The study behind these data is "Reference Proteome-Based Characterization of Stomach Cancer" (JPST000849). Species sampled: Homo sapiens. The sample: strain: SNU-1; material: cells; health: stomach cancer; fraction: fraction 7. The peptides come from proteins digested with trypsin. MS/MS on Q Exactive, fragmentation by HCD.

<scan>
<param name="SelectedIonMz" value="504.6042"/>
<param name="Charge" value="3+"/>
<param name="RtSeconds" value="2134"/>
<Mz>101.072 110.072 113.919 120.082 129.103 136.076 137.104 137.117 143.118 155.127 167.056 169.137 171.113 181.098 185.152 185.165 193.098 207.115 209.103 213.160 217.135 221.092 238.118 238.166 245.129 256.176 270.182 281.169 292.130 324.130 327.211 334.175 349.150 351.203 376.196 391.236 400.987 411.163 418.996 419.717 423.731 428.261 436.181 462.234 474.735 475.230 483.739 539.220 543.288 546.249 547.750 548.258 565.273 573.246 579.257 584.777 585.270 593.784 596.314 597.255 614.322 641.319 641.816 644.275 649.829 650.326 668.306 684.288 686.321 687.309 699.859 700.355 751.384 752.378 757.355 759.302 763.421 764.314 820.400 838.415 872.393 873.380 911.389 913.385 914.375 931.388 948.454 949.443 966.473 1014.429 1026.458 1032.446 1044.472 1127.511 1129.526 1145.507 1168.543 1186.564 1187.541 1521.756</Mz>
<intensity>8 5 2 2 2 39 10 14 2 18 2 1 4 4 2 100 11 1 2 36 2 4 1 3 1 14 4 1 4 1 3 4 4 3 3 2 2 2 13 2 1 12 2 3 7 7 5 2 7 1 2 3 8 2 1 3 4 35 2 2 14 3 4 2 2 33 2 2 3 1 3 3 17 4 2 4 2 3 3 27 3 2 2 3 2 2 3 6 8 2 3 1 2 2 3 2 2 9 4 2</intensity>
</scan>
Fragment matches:
155.127,y1 +K(+8.01)
256.176,y2 +T
327.211,y3 +A
428.261,y4 +T
543.288,y5 +D
614.322,y6 +A
751.384,y7 +H
376.196,y7^2
838.415,y8 +S
419.717,y8^2
966.473,y9 +Q
483.739,y9^2
1129.526,y10 +Y
565.273,y10^2
1186.564,y11 +G
593.784,y11^2
650.326,y12^2 +I
699.859,y13^2 +V
213.160,b2 +IV
137.117,y1-18
238.166,y2-18
596.314,y6-18
820.400,y8-18
948.454,y9-18
949.443,y9-17
474.735,y9-18^2
475.230,y9-17^2
585.270,y11-17^2
641.319,y12-18^2
641.816,y12-17^2
185.165,a2
143.118,int. IG-28
171.113,int. IG
193.098,int. GY-28
209.103,int. HA
221.092,int. GY
270.182,int. VIG
292.130,int. YQ
324.130,int. HAD
334.175,int. IGY
349.150,int. GYQ
411.163,int. SHAD
436.181,int. GYQS
462.234,int. IGYQ
101.072,imm(Q)
110.072,imm(H)
136.076,imm(Y)
700.355,y13^2 13C
Sequence: IVIGYQSHADTATK(+8.01) (firm)
PTMs: a heavy SILAC label on K14 | Theoretical neutral mass: 1510.7871 Da | Matched intensity: 80% | Backbone bonds with an ion: 13 of 13 | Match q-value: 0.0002 | Source protein: Eukaryotic translation initiation factor 4E (EIF4E, P06730) | Position in protein: 193-206 | Observed mass: 1510.791 Da | Order taken from the database: none